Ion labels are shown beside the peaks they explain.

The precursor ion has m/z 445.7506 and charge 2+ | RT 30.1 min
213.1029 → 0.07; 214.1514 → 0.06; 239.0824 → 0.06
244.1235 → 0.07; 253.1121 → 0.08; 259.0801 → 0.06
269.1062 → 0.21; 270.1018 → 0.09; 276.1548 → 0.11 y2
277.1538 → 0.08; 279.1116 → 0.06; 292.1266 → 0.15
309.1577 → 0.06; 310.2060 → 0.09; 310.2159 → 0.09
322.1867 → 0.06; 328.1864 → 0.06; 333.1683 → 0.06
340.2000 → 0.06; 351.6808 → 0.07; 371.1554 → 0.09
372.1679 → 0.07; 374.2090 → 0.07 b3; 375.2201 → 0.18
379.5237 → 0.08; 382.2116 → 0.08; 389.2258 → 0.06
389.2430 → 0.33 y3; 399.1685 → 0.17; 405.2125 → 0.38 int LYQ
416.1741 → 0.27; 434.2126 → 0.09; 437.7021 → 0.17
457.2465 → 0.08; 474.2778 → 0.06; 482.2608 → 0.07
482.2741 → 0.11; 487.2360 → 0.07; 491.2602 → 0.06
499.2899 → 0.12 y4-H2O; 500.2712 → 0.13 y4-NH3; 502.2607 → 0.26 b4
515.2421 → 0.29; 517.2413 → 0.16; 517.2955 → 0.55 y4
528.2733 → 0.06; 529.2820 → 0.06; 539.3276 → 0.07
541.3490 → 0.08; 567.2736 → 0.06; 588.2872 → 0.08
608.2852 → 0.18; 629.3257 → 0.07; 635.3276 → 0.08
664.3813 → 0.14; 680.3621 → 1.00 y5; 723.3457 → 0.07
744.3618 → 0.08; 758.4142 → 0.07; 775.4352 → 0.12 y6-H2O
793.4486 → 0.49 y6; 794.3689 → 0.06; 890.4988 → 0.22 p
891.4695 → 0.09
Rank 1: PLYQLEK [secure]
Chemical formula: C42H67N9O12 | Calculated monoisotopic mass: 889.4909 Da | Protein: Zinc dependent phospholipase C/S1-P1 nuclease-family protein (CCNA_01183, A0A0H3C6P5) | Taxon: Caulobacter vibrioides

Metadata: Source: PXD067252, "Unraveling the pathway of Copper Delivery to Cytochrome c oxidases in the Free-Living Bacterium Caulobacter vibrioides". In terms of species, the sample is from Caulobacter vibrioides NA1000. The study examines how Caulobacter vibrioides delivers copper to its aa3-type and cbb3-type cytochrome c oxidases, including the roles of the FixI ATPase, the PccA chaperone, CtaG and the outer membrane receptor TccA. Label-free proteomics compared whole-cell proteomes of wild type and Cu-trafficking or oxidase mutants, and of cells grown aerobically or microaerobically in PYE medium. The sample: strain: NA1000; material: whole cells. The digestion used trypsin. The instrument in this experiment was timsTOF Pro.